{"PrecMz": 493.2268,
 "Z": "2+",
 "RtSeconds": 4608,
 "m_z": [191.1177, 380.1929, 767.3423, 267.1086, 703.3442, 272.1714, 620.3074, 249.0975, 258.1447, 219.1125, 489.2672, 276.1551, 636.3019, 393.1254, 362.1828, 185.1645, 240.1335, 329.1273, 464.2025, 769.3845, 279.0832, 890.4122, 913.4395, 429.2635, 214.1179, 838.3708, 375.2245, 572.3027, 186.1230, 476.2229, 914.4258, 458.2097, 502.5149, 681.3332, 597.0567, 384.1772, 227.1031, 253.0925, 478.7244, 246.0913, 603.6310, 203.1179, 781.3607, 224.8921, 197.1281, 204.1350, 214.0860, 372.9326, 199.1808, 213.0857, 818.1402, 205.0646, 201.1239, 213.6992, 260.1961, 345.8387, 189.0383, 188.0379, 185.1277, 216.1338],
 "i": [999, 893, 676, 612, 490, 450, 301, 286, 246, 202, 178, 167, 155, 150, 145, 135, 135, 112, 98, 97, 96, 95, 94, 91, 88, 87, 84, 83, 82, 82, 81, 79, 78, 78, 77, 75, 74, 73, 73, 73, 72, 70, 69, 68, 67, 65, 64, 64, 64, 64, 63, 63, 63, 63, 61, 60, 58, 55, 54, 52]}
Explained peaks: [(276.1551, "y2 +EK"), (375.2245, "y3 +V"), (489.2672, "y4 +N"), (636.3019, "y5 +M(ox)"), (767.3423, "y6 +M"), (384.1772, "y6++"), (219.1125, "b2 +AF"), (258.1447, "y2-H2O"), (572.3027, "y5-CH4SO"), (703.3442, "y6-CH4SO"), (191.1177, "a2"), (393.1254, "internal-MM(ox)N")]
Proposed peptides:
#1 AFMM(ox)NVEK	70%
#2 AFM(ox)MNVEK	30%
Protein: Uncharacterized protein (CT2046, Q8KAV5) | Protein's organism: Chlorobaculum tepidum | Precursor neutral mass: 984.439 Da

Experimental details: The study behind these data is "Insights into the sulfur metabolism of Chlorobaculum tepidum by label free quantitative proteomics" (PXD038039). The sample was sourced from Chlorobaculum tepidum TLS. Sample conditions: material: whole cell lysate; time: 40 hours post incubation. enzyme=trypsin. Method used for fragmentation: HCD.